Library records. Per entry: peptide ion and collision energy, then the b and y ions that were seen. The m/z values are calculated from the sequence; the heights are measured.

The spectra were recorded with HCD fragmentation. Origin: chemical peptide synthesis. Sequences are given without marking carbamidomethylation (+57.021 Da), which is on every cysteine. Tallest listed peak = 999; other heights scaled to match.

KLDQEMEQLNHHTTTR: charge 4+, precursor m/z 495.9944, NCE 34
	"175.119","329" [y1]
	"242.186","52" [b2]
	"276.167","63" [y2]
	"307.661","22" [b5^2]
	"308.164","134" [y5^2]
	"327.174","42" [y8^3]
	"357.213","241" [b3]
	"373.181","15" [b6^2]
	"376.694","314" [y6^2]
	"377.214","192" [y3]
	"433.715","241" [y7^2]
	"478.262","607" [y4]
	"485.272","223" [b4]
	"490.257","338" [y8^2]
	"554.286","171" [y9^2]
	"614.314","801" [b5]
	"615.321","999" [y5]
	"618.808","350" [y10^2]
	"684.328","174" [y11^2]
	"745.355","203" [b6]
	"748.849","39" [y12^2]
	"752.380","322" [y6]
	"866.423","294" [y7]
	"870.392","18" [y14^2]
	"874.398","63" [b7]
	"979.507","124" [y8]
	"1002.456","38" [b8]

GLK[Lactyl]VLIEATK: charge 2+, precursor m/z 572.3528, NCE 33
	"147.113","872" [y1]
	"171.113","293" [b2]
	"248.160","206" [y2]
	"319.198","284" [y3]
	"371.229","883" [b3]
	"448.240","434" [y4]
	"470.297","71" [b4]
	"487.300","106" [y8^2]
	"499.300","39" [b9^2]
	"561.324","421" [y5]
	"583.381","32" [b5]
	"674.408","906" [y6]
	"773.477","999" [y7]
	"973.593","391" [y8]

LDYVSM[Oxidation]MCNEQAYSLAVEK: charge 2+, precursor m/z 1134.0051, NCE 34
	"147.113","371" [y1]
	"229.118","719" [b2]
	"276.155","459" [y2]
	"375.224","391" [y3]
	"392.182","999" [b3]
	"446.261","546" [y4]
	"646.377","616" [y6]
	"856.358","279" [b7]
	"880.477","362" [y8]
	"1137.579","315" [y10]

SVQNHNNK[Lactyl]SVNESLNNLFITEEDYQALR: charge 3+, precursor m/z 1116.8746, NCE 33
	"175.119","162" [y1]
	"187.108","49" [b2]
	"288.203","57" [y2]
	"315.166","57" [b3]
	"359.240","103" [y3]
	"429.209","73" [b4]
	"487.299","77" [y4]
	"497.739","25" [b8^2]
	"541.255","17" [b9^2]
	"566.268","82" [b5]
	"590.789","15" [b10^2]
	"647.810","24" [b11^2]
	"650.362","354" [y5]
	"680.311","121" [b6]
	"712.332","98" [b12^2]
	"755.848","16" [b13^2]
	"765.389","158" [y6]
	"794.354","102" [b7]
	"812.390","28" [b14^2]
	"869.411","34" [b15^2]
	"894.432","257" [y7]
	"926.433","56" [b16^2]
	"982.975","86" [b17^2]
	"994.470","301" [b8]
	"1023.474","285" [y8]
	"1056.509","10" [b18^2]
	"1081.502","145" [b9]
	"1124.522","999" [y9]
	"1134.561","10" [y19^2]
	"1163.575","125" [b20^2]
	"1180.571","215" [b10]
	"1237.606","666" [y10]
	"1294.613","90" [b11]
	"1384.674","760" [y11]
	"1423.656","107" [b12]
	"1497.758","122" [y12]
	"1510.688","37" [b13]
	"1611.801","84" [y13]
	"1623.772","30" [b14]
	"1725.844","74" [y14]
	"1737.815","19" [b15]
	"1838.928","11" [y15]
	"1851.858","10" [b16]
	"1925.960","10" [y16]

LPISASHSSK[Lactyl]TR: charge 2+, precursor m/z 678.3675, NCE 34
	"175.119","176" [y1]
	"211.144","475" [b2]
	"276.167","84" [y2]
	"324.228","55" [b3]
	"394.206","70" [y6^2]
	"397.214","36" [b8^2]
	"411.260","68" [b4]
	"437.723","56" [y7^2]
	"473.241","50" [y8^2]
	"476.283","74" [y3]
	"482.297","36" [b5]
	"516.757","381" [y9^2]
	"563.315","116" [y4]
	"569.329","25" [b6]
	"573.299","130" [y10^2]
	"621.826","927" [y11^2]
	"650.347","328" [y5]
	"706.388","11" [b7]
	"787.406","349" [y6]
	"793.420","10" [b8]
	"874.438","513" [y7]
	"945.475","345" [y8]
	"1032.507","999" [y9]
	"1145.591","485" [y10]
	"1181.616","8" [b11]
	"1242.644","98" [y11]

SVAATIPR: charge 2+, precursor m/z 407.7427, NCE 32
	"175.119","108" [y1]
	"187.108","355" [b2]
	"258.145","272" [b3]
	"272.172","84" [y2]
	"329.182","22" [b4]
	"385.256","41" [y3]
	"486.303","222" [y4]
	"557.341","288" [y5]
	"628.378","999" [y6]

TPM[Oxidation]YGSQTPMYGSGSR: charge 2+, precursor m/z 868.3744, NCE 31
	"175.119","192" [y1]
	"199.108","131" [b2]
	"262.151","61" [y2]
	"319.172","61" [y3]
	"346.143","75" [b3]
	"406.204","46" [y4]
	"427.695","12" [y8^2]
	"463.226","302" [y5]
	"509.206","146" [b4]
	"566.228","43" [b5]
	"614.275","11" [y12^2]
	"626.289","157" [y6]
	"757.330","38" [y7]
	"781.319","52" [b7]
	"817.851","197" [y15^2]
	"854.383","999" [y8]
	"955.430","394" [y9]
	"1083.489","145" [y10]
	"1170.521","130" [y11]
	"1227.542","530" [y12]
	"1273.523","15" [b11]
	"1390.606","360" [y13]
	"1537.641","59" [y14]
	"1561.630","3" [b15]